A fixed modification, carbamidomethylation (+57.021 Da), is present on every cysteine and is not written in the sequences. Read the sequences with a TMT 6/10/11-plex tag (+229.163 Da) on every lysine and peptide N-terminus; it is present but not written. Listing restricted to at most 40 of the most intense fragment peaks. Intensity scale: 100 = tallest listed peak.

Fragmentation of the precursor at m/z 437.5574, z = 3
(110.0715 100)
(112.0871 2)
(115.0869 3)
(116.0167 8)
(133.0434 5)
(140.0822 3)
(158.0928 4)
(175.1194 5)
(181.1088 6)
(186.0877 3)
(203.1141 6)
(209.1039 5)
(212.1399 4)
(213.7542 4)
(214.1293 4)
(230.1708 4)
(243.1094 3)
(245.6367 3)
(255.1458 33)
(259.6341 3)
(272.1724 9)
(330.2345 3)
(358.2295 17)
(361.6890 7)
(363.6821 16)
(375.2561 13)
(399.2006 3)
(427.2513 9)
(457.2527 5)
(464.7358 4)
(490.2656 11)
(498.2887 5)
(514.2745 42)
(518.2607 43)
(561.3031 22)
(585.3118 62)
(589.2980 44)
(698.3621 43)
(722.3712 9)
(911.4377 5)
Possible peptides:
  QCAHAGGQPR | 99%
Modifications: only the fixed ones
Error: -0.7 ppm
Organism: Homo sapiens
Neutral mass: 1309.650 Da
Peaks accounted for:
| m/z | ion |
|---|---|
| 110.07 | H immonium |
| 112.09 | R-NH3 immonium |
| 133.04 | C(cam) immonium |
| 158.09 | y1-NH3 |
| 175.12 | y1 |
| 181.11 | int. AH-CO |
| 186.09 | int. GQ |
| 209.10 | int. AH |
| 230.17 | cleaved tag |
| 243.11 | int. GGQ |
| 255.15 | y2-NH3 |
| 272.17 | y2 |
| 330.23 | a1 |
| 358.23 | b1 |
| 361.69 | y7++ |
| 363.68 | b4++ |
| 399.20 | b5++ |
| 457.25 | y4 |
| 490.27 | a2 |
| 514.27 | y5 |
| 518.26 | b2 |
| 561.30 | a3 |
| 585.31 | y6 |
| 589.30 | b3 |
| 722.37 | y7 |
| 911.44 | b7 |

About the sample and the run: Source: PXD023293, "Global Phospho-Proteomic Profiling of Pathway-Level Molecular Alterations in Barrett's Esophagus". The sample was obtained from Homo sapiens. Sample details: material: esophageal biopsy; multiplexed: Barrett's esophagus, paired adjacent normal and non-Barrett's control biopsies. The protein sample was treated with trypsin for digestion. The peptides were measured on Q Exactive HF-X. Multiply charged fragments may be listed at their singly charged m/z, since the data were charge-deconvoluted.